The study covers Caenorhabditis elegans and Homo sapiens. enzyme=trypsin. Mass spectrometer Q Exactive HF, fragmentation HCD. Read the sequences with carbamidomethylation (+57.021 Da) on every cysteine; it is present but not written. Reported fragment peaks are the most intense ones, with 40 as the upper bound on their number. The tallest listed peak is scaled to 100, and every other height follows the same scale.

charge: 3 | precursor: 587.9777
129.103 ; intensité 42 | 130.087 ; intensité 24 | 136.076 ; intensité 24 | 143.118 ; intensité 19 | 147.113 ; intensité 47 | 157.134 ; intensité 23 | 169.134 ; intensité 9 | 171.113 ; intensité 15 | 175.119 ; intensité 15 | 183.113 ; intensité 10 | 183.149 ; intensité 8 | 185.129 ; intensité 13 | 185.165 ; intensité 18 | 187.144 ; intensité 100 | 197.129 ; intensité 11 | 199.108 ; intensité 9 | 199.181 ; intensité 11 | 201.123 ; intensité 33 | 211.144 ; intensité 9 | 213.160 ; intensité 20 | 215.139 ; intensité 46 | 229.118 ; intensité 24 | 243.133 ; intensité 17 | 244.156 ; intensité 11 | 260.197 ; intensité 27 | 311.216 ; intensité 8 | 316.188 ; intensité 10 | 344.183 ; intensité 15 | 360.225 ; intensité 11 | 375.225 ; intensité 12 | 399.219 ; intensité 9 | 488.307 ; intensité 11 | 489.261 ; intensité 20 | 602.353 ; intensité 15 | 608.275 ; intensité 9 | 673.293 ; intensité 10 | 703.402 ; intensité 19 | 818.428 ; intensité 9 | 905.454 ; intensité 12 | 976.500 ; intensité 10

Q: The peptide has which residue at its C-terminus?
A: K = lysine.

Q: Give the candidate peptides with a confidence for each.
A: TITLEVEASDTIENVK
Confidence: near certain, 99%

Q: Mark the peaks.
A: y1-H2O at 129.103, y1-NH3 at 130.087, y1 at 147.113, a2 at 187.144, b2-H2O at 197.129, EV-CO internal at 201.123, b2 at 215.139, EV internal at 229.118, LE internal at 243.133, b3 at 316.188, TLE internal at 344.183, y3 at 360.225, y4 at 489.261, y5 at 602.353, y6 at 703.402, y7 at 818.428, y8 at 905.454, y9 at 976.500

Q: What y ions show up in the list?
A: y1, y3, y4, y5, y6, y7, y8 and y9.

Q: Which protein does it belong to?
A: Ubiquitin-ribosomal protein eL40 fusion protein (ubq-2, P49632, Caenorhabditis elegans), residues 12 to 27 (shared; other genes: 1).